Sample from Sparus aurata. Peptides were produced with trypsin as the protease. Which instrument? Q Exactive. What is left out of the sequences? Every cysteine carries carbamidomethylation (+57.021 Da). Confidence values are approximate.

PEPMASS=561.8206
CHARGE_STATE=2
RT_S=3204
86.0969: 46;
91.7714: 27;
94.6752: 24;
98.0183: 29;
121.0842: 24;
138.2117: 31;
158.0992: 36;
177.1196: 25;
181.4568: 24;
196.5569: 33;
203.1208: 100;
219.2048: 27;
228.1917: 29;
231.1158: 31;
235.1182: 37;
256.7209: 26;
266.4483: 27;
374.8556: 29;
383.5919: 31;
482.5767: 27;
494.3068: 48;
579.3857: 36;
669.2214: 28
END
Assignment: MVAIVDPHIK
Conf.: weak, 60%
Observed mass: 1121.627 Da
Peak annotations: a2+ at 203.1208, y4+ at 494.3068, imm. L/I at 86.0969, b2+ at 231.1158